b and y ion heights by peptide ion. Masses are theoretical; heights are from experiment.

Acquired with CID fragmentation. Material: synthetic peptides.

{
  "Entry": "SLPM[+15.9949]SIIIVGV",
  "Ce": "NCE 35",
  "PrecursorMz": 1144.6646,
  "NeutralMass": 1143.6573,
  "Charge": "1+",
  "masses": [387.26, 445.21, 500.34, 532.24, 613.43, 645.33, 700.46, 758.41, 847.50, 871.50, 944.55, 970.56, 1027.59],
  "heights": [0.1, 4.7, 0.1, 0.4, 0.8, 12.0, 0.6, 20.4, 0.1, 40.5, 29.9, 100.0, 38.0],
  "ann": ["y4+", "b4+", "y5+", "b5+", "y6+", "b6+", "y7+", "b7+", "y8+", "b8+", "y9+", "b9+", "b10+"]
}

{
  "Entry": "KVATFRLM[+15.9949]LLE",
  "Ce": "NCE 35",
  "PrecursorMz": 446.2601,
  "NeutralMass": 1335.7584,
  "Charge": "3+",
  "masses": [148.06, 150.11, 228.17, 261.14, 274.17, 299.21, 352.22, 374.23, 395.73, 400.26, 408.76, 469.26, 482.28, 521.26, 538.82, 547.32, 555.30, 595.36, 604.84, 634.35, 703.42, 790.45, 963.54, 1076.63],
  "heights": [6.8, 0.1, 0.1, 2.3, 0.1, 1.9, 0.3, 0.7, 0.1, 0.3, 0.2, 0.1, 2.7, 0.1, 12.4, 0.1, 0.1, 100.0, 0.4, 0.1, 0.1, 0.1, 0.1, 0.1],
  "ann": ["y1+", "b3++", "b2+", "y2+", "b5++", "b3+", "b6++", "y3+", "y6++", "b4+", "b7++", "y7++", "b8++", "y4+", "b9++", "b5+", "y9++", "b10++", "y10++", "y5+", "b6+", "y6+", "b8+", "b9+"]
}

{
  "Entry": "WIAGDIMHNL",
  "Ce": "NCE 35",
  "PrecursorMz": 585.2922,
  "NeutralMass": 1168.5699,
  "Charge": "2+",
  "masses": [246.14, 300.17, 314.17, 371.21, 383.20, 400.19, 428.23, 435.71, 462.72, 492.25, 514.24, 519.74, 543.26, 627.33, 656.34, 742.36, 787.38, 799.38, 870.41, 924.44, 983.50, 1038.48],
  "heights": [0.6, 26.3, 0.4, 6.8, 5.5, 0.3, 1.2, 0.2, 2.5, 0.6, 9.2, 13.6, 4.9, 6.2, 3.2, 3.1, 2.5, 15.4, 100.0, 3.5, 1.6, 1.2],
  "ann": ["y2+", "b2+", "y5++", "b3+", "y3+", "y7++", "b4+", "y8++", "b8++", "y9++", "y4+", "b9++", "b5+", "y5+", "b6+", "y6+", "b7+", "y7+", "y8+", "b8+", "y9+", "b9+"]
}

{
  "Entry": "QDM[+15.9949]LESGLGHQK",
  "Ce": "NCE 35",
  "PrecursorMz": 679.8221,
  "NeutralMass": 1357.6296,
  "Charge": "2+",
  "masses": [244.09, 275.17, 320.18, 391.13, 412.23, 428.22, 469.25, 484.76, 504.21, 542.74, 558.28, 582.34, 606.77, 615.79, 633.25, 639.36, 720.29, 726.39, 777.31, 855.43, 890.39, 947.41, 968.52, 1084.47, 1115.55, 1212.53, 1230.58],
  "heights": [0.8, 7.7, 0.2, 5.2, 7.6, 0.5, 22.0, 2.1, 4.0, 1.2, 29.2, 4.2, 8.2, 13.1, 11.1, 100.0, 1.9, 43.0, 1.2, 18.9, 4.7, 1.8, 11.7, 9.2, 5.8, 4.2, 1.5],
  "ann": ["b2+", "y2+", "y6++", "b3+", "y3+", "y8++", "y4+", "y9++", "b4+", "b10++", "y10++", "y5+", "b11++", "y11++", "b5+", "y6+", "b6+", "y7+", "b7+", "y8+", "b8+", "b9+", "y9+", "b10+", "y10+", "b11+", "y11+"]
}

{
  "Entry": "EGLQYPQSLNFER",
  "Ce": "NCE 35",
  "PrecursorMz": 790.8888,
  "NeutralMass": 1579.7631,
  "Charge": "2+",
  "masses": [300.16, 304.16, 383.20, 428.21, 447.23, 451.23, 495.75, 565.27, 577.29, 591.28, 641.31, 678.36, 688.33, 697.86, 726.37, 765.39, 816.39, 893.45, 903.42, 990.50, 1016.50, 1130.55, 1153.56, 1277.62, 1281.62, 1406.66],
  "heights": [1.0, 1.2, 0.4, 3.0, 0.1, 3.3, 2.8, 11.6, 4.4, 13.4, 4.5, 3.5, 0.9, 2.4, 0.7, 8.3, 2.2, 2.0, 0.9, 100.0, 3.2, 1.2, 25.0, 1.2, 2.2, 1.3],
  "ann": ["b3+", "y2+", "y6++", "b4+", "y7++", "y3+", "y8++", "y4+", "y9++", "b5+", "y10++", "y5+", "b6+", "y11++", "y12++", "y6+", "b7+", "y7+", "b8+", "y8+", "b9+", "b10+", "y9+", "b11+", "y10+", "b12+"]
}

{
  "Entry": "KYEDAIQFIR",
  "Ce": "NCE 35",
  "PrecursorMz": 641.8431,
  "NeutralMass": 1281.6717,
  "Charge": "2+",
  "masses": [288.20, 292.17, 421.21, 424.71, 435.27, 496.26, 498.25, 536.24, 563.33, 577.80, 607.27, 676.41, 720.36, 747.45, 848.41, 862.48, 991.52, 995.48, 1108.57, 1154.58],
  "heights": [3.6, 9.5, 9.1, 0.7, 14.2, 0.5, 0.6, 31.1, 32.0, 4.3, 8.1, 27.1, 11.7, 63.5, 5.9, 48.1, 78.4, 6.4, 9.1, 100.0],
  "ann": ["y2+", "b2+", "b3+", "b7++", "y3+", "y8++", "b8++", "b4+", "y4+", "y9++", "b5+", "y5+", "b6+", "y6+", "b7+", "y7+", "y8+", "b8+", "b9+", "y9+"]
}

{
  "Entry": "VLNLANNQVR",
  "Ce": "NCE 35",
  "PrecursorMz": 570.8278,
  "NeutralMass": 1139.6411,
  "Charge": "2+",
  "masses": [175.12, 213.16, 274.19, 315.67, 327.20, 351.19, 402.25, 407.73, 440.29, 464.75, 511.32, 516.29, 521.29, 625.37, 630.33, 701.37, 739.41, 814.45, 867.47, 928.50, 966.54, 1041.58],
  "heights": [14.4, 9.7, 14.5, 0.1, 27.8, 1.5, 10.8, 1.1, 27.1, 54.5, 27.4, 15.1, 15.0, 4.2, 64.8, 100.0, 4.9, 27.6, 7.4, 45.0, 13.6, 0.8],
  "ann": ["y1+", "b2+", "y2+", "y5++", "b3+", "y6++", "y3+", "y7++", "b4+", "y8++", "b5+", "y4+", "y9++", "b6+", "y5+", "y6+", "b7+", "y7+", "b8+", "y8+", "b9+", "y9+"]
}

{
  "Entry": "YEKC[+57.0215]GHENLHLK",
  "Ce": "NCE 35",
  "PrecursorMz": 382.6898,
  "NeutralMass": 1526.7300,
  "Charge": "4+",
  "masses": [133.09, 147.11, 199.13, 208.80, 255.67, 259.11, 260.20, 291.12, 293.11, 297.50, 302.13, 312.70, 316.51, 369.85, 377.22, 377.83, 388.16, 397.26, 412.55, 421.21, 423.52, 445.75, 452.68, 455.56, 474.26, 509.71, 510.34, 554.27, 566.25, 581.24, 618.32, 624.38, 634.78, 638.26, 691.32, 753.43, 775.32, 890.48, 904.36, 947.51],
  "heights": [0.3, 11.7, 5.8, 0.1, 3.9, 0.7, 17.7, 0.8, 21.3, 12.3, 0.3, 4.1, 3.5, 10.1, 3.4, 0.2, 1.7, 13.3, 100.0, 1.0, 13.4, 12.0, 5.4, 28.8, 11.4, 17.8, 16.4, 25.1, 15.3, 0.8, 2.2, 4.8, 12.2, 0.5, 0.2, 4.0, 0.1, 0.2, 0.1, 0.1],
  "ann": ["y3+++", "y1+", "y3++", "y5+++", "y4++", "b6+++", "y2+", "b4++", "b2+", "y7+++", "b7+++", "y5++", "y8+++", "y9+++", "y6++", "b9+++", "b6++", "y3+", "y10+++", "b3+", "b10+++", "y7++", "b7++", "y11+++", "y8++", "b8++", "y4+", "y9++", "b9++", "b4+", "y10++", "y5+", "b10++", "b5+", "b11++", "y6+", "b6+", "y7+", "b7+", "y8+"]
}

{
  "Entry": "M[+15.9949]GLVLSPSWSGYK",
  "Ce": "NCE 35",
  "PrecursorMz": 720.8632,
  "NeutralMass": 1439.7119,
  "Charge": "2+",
  "masses": [205.06, 310.18, 318.15, 364.17, 367.20, 417.22, 454.23, 456.22, 512.76, 530.30, 562.29, 617.33, 618.83, 640.31, 647.35, 714.39, 727.34, 801.42, 824.39, 911.43, 987.50, 1024.51, 1074.53, 1123.58, 1131.55, 1236.66, 1293.68, 1294.61],
  "heights": [2.0, 0.4, 32.0, 1.1, 2.7, 31.3, 6.4, 0.8, 1.5, 38.9, 1.6, 22.6, 7.6, 1.9, 6.9, 1.1, 3.3, 2.3, 53.8, 100.0, 11.5, 94.4, 3.1, 63.4, 0.9, 1.8, 7.4, 6.8],
  "ann": ["b2+", "y2+", "b3+", "y6++", "y3+", "b4+", "y4+", "y8++", "y9++", "b5+", "y10++", "b6+", "y11++", "y5+", "y12++", "b7+", "y6+", "b8+", "y7+", "y8+", "b9+", "y9+", "b10+", "y10+", "b11+", "y11+", "y12+", "b12+"]
}

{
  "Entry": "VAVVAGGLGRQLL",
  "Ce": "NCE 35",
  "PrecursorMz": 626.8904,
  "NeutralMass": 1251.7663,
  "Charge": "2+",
  "masses": [171.11, 245.19, 270.18, 350.23, 369.25, 373.24, 407.25, 440.29, 440.77, 442.77, 492.30, 504.80, 529.35, 541.84, 554.33, 561.34, 577.36, 586.37, 667.41, 699.45, 724.44, 756.47, 813.49, 880.54, 884.53, 983.60, 1008.59, 1082.67, 1121.68, 1153.71],
  "heights": [0.1, 3.5, 4.5, 0.1, 3.9, 2.8, 0.1, 12.2, 12.2, 0.3, 2.0, 100.0, 7.2, 4.5, 3.3, 67.6, 0.2, 21.8, 16.1, 3.8, 5.8, 8.6, 24.4, 16.4, 13.6, 5.6, 41.4, 0.9, 2.5, 0.1],
  "ann": ["b2+", "y2+", "b3+", "y6++", "b4+", "y3+", "y8++", "b5+", "b10++", "y9++", "y10++", "b11++", "y4+", "y11++", "b7+", "b12++", "y12++", "y5+", "b8+", "y6+", "b9+", "y7+", "y8+", "b10+", "y9+", "y10+", "b11+", "y11+", "b12+", "y12+"]
}

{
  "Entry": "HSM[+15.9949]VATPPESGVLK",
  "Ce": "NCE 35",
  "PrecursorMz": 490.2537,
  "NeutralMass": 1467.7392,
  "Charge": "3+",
  "masses": [147.11, 208.65, 225.10, 236.10, 252.16, 260.20, 271.62, 322.15, 359.27, 365.21, 370.67, 372.13, 413.74, 416.29, 419.20, 464.26, 471.20, 503.32, 527.24, 542.24, 549.31, 555.75, 605.28, 622.83, 632.36, 643.29, 661.82, 666.35, 729.41, 740.34, 826.47, 927.51, 998.55, 1097.62],
  "heights": [0.2, 0.1, 0.1, 0.9, 0.2, 0.7, 11.3, 27.1, 0.3, 0.9, 2.2, 0.8, 100.0, 1.0, 0.3, 12.3, 9.1, 1.2, 0.7, 9.8, 0.4, 0.8, 0.7, 0.3, 1.9, 39.4, 0.9, 0.3, 22.6, 0.1, 19.6, 5.7, 0.1, 0.1],
  "ann": ["y1+", "y4++", "b2+", "b4++", "y5++", "y2+", "b5++", "b6++", "y3+", "y7++", "b7++", "b3+", "y8++", "y4+", "b8++", "y9++", "b4+", "y5+", "b10++", "b5+", "y11++", "b11++", "b12++", "y12++", "y6+", "b6+", "b13++", "y13++", "y7+", "b7+", "y8+", "y9+", "y10+", "y11+"]
}

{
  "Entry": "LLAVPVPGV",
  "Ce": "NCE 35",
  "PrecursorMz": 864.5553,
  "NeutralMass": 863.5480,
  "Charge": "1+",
  "masses": [272.16, 298.21, 371.23, 397.28, 468.28, 494.33, 567.35, 593.40, 638.39, 690.45, 747.48, 751.47],
  "heights": [37.4, 4.5, 37.6, 15.8, 61.8, 51.4, 7.1, 100.0, 40.8, 36.9, 44.9, 5.0],
  "ann": ["y3+", "b3+", "y4+", "b4+", "y5+", "b5+", "y6+", "b6+", "y7+", "b7+", "b8+", "y8+"]
}

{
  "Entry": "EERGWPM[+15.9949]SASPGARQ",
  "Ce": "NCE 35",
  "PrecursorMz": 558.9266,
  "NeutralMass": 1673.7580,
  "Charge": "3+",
  "masses": [208.10, 216.12, 259.09, 264.65, 303.18, 308.16, 343.68, 374.21, 378.18, 387.20, 415.19, 431.24, 451.69, 472.22, 495.21, 509.24, 528.29, 530.73, 574.25, 602.28, 615.32, 622.77, 651.28, 658.29, 686.36, 708.84, 755.35, 764.85, 773.36, 773.39, 902.38, 920.43, 989.41, 1017.48, 1060.45, 1147.48, 1260.58, 1301.56],
  "heights": [0.1, 0.5, 0.6, 22.0, 2.0, 9.3, 1.0, 2.0, 5.7, 2.1, 2.0, 12.1, 18.5, 6.1, 13.0, 45.6, 100.0, 75.5, 57.9, 1.6, 59.0, 3.3, 1.0, 30.5, 9.4, 1.9, 8.2, 11.7, 14.1, 14.1, 2.5, 1.6, 1.2, 0.2, 3.1, 5.9, 0.1, 0.1],
  "ann": ["b3++", "y4++", "b2+", "y5++", "y2+", "y6++", "y7++", "y3+", "b6++", "y8++", "b3+", "y4+", "b7++", "b4+", "b8++", "y10++", "y5+", "b9++", "b10++", "y11++", "y6+", "b11++", "b12++", "b5+", "y7+", "y13++", "b6+", "b14++", "y14++", "y8+", "b7+", "y9+", "b8+", "y10+", "b9+", "b10+", "y12+", "b12+"]
}

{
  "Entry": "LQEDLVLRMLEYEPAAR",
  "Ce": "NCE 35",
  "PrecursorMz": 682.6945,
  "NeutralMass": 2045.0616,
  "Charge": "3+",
  "masses": [207.63, 242.15, 246.16, 272.15, 317.19, 353.68, 371.19, 414.25, 418.20, 484.28, 486.22, 540.26, 543.29, 599.30, 606.34, 618.31, 670.87, 674.86, 698.37, 706.35, 724.39, 752.40, 780.93, 811.46, 816.92, 835.39, 838.45, 865.45, 900.96, 902.97, 936.48, 948.48, 967.00, 967.56, 1079.52, 1098.60, 1211.68, 1235.62, 1340.72, 1503.79, 1632.83],
  "heights": [0.5, 13.3, 2.0, 2.2, 3.3, 8.0, 24.8, 36.1, 5.3, 17.7, 12.2, 8.1, 16.2, 18.7, 13.0, 35.4, 56.3, 56.4, 10.6, 31.3, 12.2, 22.8, 16.3, 12.2, 17.0, 38.1, 35.0, 19.9, 12.0, 100.0, 12.2, 4.2, 9.0, 16.0, 4.9, 4.1, 4.7, 5.3, 0.8, 0.6, 0.3],
  "ann": ["y4++", "b2+", "y2+", "y5++", "y3+", "y6++", "b3+", "y4+", "y7++", "b8++", "b4+", "y9++", "y5+", "b5+", "b10++", "y10++", "b11++", "y11++", "b6+", "y6+", "y12++", "b12++", "y13++", "b7+", "b13++", "y7+", "y14++", "b14++", "b15++", "y15++", "b16++", "y8+", "y16++", "b8+", "y9+", "b9+", "b10+", "y10+", "b11+", "b12+", "b13+"]
}